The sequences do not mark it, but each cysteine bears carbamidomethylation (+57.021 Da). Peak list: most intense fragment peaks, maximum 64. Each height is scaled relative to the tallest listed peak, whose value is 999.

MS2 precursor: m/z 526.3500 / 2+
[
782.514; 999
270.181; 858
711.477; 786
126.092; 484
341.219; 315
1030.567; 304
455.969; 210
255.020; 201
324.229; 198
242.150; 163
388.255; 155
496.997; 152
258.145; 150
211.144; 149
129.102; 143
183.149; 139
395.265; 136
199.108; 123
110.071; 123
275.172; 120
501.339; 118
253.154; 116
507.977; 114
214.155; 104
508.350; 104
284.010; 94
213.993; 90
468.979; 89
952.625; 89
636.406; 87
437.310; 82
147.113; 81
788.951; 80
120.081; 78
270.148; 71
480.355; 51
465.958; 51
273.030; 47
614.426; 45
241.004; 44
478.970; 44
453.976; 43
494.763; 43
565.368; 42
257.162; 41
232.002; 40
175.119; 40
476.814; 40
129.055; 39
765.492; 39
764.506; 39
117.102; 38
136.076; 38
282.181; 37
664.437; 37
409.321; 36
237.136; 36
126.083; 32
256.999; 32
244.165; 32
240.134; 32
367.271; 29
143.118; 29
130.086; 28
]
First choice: VK(+42.01)APLLLQK
Chance of being right: 65%
Other contenders: (+42.01)-VKAPLLLQK (prob. 35%)
Positional isomers that this scan does not fully resolve.
From protein: Fanconi anemia core complex-associated protein 24 (FAAP24, Q9BTP7)
Residues: 172-180
Ions assigned for the first candidate:
* 126.092 = imm K(ac)-NH3
* 129.102 = y1-H2O
* 130.086 = y1-NH3
* 143.118 = imm K(ac)
* 147.113 = y1
* 183.149 = PL-CO internal
* 211.144 = PL internal
* 214.155 = K(+42.01)A-CO internal
* 242.150 = K(+42.01)A internal
* 253.154 = b2-NH3
* 257.162 = y2-H2O
* 258.145 = y2-NH3
* 270.181 = b2
* 275.172 = y2
* 282.181 = APL internal
* 324.229 = PLL internal
* 341.219 = b3
* 388.255 = y3
* 395.265 = APLL internal
* 437.310 = PLLL internal
* 476.814 = y8(2+)
* 501.339 = y4
* 565.368 = PLLLQ internal
* 614.426 = y5
* 664.437 = b6
* 711.477 = y6
* 765.492 = y7-NH3
* 782.514 = y7
* 952.625 = y8

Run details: The sample comes from Homo sapiens. The digestion used trypsin. Fragmentation type: HCD.